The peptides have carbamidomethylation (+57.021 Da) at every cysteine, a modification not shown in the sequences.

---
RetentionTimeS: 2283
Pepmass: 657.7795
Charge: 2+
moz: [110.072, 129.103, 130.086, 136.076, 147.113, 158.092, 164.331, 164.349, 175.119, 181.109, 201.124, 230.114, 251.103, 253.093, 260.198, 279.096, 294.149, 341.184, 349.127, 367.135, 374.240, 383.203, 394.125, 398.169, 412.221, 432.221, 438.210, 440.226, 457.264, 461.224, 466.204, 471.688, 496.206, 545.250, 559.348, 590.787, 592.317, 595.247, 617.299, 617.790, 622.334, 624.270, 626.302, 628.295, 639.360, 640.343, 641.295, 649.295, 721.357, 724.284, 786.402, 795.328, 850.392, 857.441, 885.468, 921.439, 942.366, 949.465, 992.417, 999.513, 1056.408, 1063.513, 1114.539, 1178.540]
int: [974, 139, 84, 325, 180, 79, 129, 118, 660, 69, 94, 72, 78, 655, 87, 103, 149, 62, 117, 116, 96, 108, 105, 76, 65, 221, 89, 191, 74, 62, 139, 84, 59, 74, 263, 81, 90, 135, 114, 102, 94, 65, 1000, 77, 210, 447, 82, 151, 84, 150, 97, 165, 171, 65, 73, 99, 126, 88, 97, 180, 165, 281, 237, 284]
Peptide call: YDDPTVQSDM[Oxidation]K
Estimated confidence: high
Modified residues: oxidation on M10 | Calculated mass: 1313.5445 Da | Bond coverage: 6 of 10 | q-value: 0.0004 | Residues whose order the peaks leave open: Y1-D2, P4-V6, S8-D9
Interpreted peaks: {"129.103": "y(1)-H2O", "130.086": "y(1)-NH3", "136.076": "immonium Y", "147.113": "y(1)", "251.103": "a(2)", "279.096": "b(2)", "294.149": "y(2)", "394.125": "b(3)", "461.224": "y(8)^2", "496.206": "y(4)", "624.270": "y(5)", "857.441": "y(8)-CH4SO", "921.439": "y(8)"}
Apparently also in the isolation window: HDNVEEAM[Oxidation]NLK, 2+, precursor 658.30. Ions: b(2) 253.093, y(2) 260.198, b(3) 367.135, y(3) 374.240, b(4) 466.204, y(5) 592.317, b(5) 595.247, y(6) 721.357, b(7) 795.328, b(8) 942.366, y(8) 949.465, b(9) 1056.408, y(9) 1063.513, y(10) 1178.540

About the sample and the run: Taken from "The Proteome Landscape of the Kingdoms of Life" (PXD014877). Recorded for this sample: organism: Gallus gallus; fraction: high-pH fraction 7. Proteins were digested with trypsin. Instrument: Q Exactive (fragmentation by HCD).